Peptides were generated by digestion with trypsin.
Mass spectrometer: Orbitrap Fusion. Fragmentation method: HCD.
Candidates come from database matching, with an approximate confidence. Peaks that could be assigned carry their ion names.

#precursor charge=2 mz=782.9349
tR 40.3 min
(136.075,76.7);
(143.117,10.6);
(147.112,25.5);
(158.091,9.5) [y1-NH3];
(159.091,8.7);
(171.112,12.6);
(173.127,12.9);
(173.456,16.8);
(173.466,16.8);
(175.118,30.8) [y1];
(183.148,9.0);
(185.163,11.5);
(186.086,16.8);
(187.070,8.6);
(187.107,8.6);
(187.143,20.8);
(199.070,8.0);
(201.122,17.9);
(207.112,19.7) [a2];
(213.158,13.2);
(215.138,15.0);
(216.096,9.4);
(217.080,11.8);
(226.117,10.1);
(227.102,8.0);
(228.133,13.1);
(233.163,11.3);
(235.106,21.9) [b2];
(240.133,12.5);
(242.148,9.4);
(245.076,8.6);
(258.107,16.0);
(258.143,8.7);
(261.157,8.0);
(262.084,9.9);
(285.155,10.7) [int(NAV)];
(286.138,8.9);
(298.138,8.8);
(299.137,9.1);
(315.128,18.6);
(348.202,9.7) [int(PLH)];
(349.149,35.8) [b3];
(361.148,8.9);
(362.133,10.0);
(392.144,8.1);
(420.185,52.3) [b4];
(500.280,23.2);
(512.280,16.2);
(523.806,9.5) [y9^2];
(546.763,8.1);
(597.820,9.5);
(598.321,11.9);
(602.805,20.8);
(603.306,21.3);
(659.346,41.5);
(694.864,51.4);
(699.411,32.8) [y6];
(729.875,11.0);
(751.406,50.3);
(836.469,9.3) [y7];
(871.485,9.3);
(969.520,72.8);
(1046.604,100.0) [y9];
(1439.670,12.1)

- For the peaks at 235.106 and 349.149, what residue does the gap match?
  The observed gap, 114.043, agrees with the residue mass of asparagine (N), 114.043.

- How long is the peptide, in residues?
  Number of residues: 14.

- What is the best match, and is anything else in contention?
  SFNAVPLHPNTVLR (confidence 99%)

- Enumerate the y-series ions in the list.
  y1, y6, y7 and y9.

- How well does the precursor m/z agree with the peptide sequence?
  Compared with the calculated m/z (782.9334), the error amounts to +2.0 ppm.